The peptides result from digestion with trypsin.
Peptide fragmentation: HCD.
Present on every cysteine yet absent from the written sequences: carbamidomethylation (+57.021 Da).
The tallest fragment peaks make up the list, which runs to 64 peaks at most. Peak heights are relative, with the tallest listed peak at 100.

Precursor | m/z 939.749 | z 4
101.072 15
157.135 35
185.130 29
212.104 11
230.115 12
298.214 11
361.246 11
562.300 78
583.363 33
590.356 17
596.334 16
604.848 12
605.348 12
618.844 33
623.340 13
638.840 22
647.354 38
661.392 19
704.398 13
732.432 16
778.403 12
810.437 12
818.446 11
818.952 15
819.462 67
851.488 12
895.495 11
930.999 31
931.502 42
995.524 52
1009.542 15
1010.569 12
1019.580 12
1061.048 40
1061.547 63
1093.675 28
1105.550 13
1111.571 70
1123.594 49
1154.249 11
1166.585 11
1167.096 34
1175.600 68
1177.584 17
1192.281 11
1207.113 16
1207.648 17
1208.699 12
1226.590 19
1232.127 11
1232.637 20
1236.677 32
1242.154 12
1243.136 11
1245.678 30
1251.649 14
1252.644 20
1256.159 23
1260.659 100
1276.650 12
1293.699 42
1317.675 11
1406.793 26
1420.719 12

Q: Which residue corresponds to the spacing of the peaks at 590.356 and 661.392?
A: The observed gap, 71.036, agrees with the residue mass of alanine (A), 71.037.

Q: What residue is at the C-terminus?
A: Lysine [K].

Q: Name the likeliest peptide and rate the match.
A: ALIERPSQNNIGIQTMECSLRVPETVSAATQTIK [high, 99%]

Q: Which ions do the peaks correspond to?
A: 361.246 (y3), 590.356 (y5), 661.392 (y6), 732.432 (y7), 819.462 (y8), 1019.580 (y10), 1245.678 (y12), 623.340 (y12(2+)), 930.999 (y17(2+)), 995.524 (y18(2+)), 1061.048 (y19(2+)), 1111.571 (y20(2+)), 1175.600 (y21(2+)), 1260.659 (y23(2+)), 185.130 (b2), 298.214 (b3), 583.363 (b5), 1009.542 (b9), 1123.594 (b10), 562.300 (b10(2+)), 1236.677 (b11), 618.844 (b11(2+)), 1293.699 (b12), 647.354 (b12(2+)), 1406.793 (b13), 818.446 (b15(2+)), 1256.159 (b22(2+)), 1166.585 (y21-H2O(2+)), 1167.096 (y21-NH3(2+)), 1251.649 (y23-H2O(2+)), 638.840 (b12-NH3(2+)), 157.135 (a2), 212.104 (internal-QT-H2O), 230.115 (internal-QT), 101.072 (imm(Q)), 818.952 (b15(2+) isotope), 931.502 (y17(2+) isotope), 1061.547 (y19(2+) isotope)

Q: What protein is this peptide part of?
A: TP53-binding protein 1 (TP53BP1, Q12888), residues 1142 to 1175.

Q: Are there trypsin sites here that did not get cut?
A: The count is 1, after R21.